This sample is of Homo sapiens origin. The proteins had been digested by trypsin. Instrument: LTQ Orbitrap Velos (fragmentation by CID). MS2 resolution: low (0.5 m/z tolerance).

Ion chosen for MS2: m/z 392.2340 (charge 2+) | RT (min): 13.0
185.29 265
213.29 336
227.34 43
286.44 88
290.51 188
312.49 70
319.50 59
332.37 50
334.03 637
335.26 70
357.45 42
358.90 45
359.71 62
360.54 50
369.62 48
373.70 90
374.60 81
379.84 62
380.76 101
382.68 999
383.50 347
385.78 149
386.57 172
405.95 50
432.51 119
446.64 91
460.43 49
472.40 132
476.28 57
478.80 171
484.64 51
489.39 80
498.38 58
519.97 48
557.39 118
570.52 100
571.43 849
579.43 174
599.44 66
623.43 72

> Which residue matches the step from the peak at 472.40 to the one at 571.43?
Spacing 99.03 -> valine (V), residue mass 99.07.

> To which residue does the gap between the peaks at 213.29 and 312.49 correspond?
The residue matching the gap of 99.20 is valine (V), residue mass 99.07.

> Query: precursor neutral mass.
Applying (m/z − 1.00728) × 2 yields 782.453 Da.

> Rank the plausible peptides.
LVVADTR[+10.0083]
Confidence: 0.99
Not ruled out: none

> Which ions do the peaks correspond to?
571.43 [y5] | 213.29 [b2] | 185.29 [y1 or a2] | 472.40 [y4] | 286.44 [y2 or y5++] | 312.49 [b3] | 599.44 [b6] | 498.38 [b5]